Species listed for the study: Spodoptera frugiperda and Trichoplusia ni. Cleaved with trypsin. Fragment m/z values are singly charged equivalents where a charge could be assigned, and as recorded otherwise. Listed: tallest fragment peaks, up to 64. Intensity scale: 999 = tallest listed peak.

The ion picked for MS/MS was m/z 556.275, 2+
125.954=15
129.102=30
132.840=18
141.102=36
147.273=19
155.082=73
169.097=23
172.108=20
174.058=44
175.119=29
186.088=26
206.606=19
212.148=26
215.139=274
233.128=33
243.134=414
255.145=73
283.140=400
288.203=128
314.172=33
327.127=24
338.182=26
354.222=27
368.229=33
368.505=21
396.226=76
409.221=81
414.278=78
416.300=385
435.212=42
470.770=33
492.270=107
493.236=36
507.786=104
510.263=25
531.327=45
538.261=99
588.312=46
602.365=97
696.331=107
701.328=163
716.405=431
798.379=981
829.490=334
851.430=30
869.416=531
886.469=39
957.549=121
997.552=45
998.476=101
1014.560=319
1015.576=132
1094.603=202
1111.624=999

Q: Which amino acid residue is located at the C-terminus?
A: Arginine, written R.

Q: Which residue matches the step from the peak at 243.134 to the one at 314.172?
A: They sit 71.038 apart, and that matches alanine (A) (residue mass 71.037).

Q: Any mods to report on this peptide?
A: No.

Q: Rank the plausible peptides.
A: LEAPYEAYR (prob. 0.99)

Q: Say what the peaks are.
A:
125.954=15 ?
129.102=30 ?
132.840=18 ?
141.102=36 ?
147.273=19 ?
155.082=73 ?
169.097=23 ?
172.108=20 ?
174.058=44 ?
175.119=29 y1
186.088=26 ?
206.606=19 ?
212.148=26 ?
215.139=274 a2
233.128=33 ?
243.134=414 b2
255.145=73 ?
283.140=400 ?
288.203=128 ?
314.172=33 b3
327.127=24 ?
338.182=26 y2
354.222=27 ?
368.229=33 ?
368.505=21 ?
396.226=76 ?
409.221=81 y3
414.278=78 ?
416.300=385 ?
435.212=42 y7++
470.770=33 ?
492.270=107 ?
493.236=36 ?
507.786=104 ?
510.263=25 ?
531.327=45 ?
538.261=99 y4
588.312=46 ?
602.365=97 ?
696.331=107 ?
701.328=163 y5
716.405=431 ?
798.379=981 y6
829.490=334 ?
851.430=30 ?
869.416=531 y7
886.469=39 ?
957.549=121 ?
997.552=45 ?
998.476=101 ?
1014.560=319 ?
1015.576=132 ?
1094.603=202 ?
1111.624=999 ?

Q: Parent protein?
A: TBC1 domain family member 9 (LOC113504654, A0A7E5WQ48, Trichoplusia ni), residues 805 to 813.